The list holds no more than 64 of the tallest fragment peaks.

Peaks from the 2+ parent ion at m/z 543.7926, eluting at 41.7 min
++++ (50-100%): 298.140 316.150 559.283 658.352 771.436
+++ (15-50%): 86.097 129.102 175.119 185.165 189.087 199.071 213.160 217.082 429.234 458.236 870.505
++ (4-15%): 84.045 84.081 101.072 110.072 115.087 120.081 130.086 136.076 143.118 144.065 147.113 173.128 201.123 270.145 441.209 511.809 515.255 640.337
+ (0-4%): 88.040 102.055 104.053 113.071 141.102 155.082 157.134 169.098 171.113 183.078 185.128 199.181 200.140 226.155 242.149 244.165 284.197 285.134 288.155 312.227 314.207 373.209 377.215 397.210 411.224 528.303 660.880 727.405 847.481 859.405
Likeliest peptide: DTVLVTPGER
Assignment confidence: 99%
Elemental formula: C46H79N13O17 | Calculated monoisotopic mass: 1085.5717 Da | Precursor mass error: -1.0 ppm | Backbone bonds with an ion: 6 of 9 | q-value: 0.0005 | Residues the ladder does not order: D1-T2, P7-E9
Fragment annotation:
ion	m/z
imm. E-18	84.045
imm. L/I	86.097
a1	88.040
imm. E	102.055
PG internal	155.082
TV-28 internal	173.128
y1	175.119
VL-28 internal	185.165
a2	189.087
b2-18	199.071
TV internal	201.123
VL internal	213.160
b2	217.082
a3	288.155
b3-18	298.140
VLV internal	312.227
TVL internal	314.207
b3	316.150
y7-18(2+)	377.215
b4-18	411.224
b4	429.234
y4-17	441.209
y4	458.236
b5	528.303
y5	559.283
y6-18	640.337
y6	658.352
y7	771.436
y8	870.505

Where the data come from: Biological source: Methylocystis hydrogenophila. Sample conditions: strain: SC2; material: cells. Cleaved with trypsin. Spectra from Q Exactive.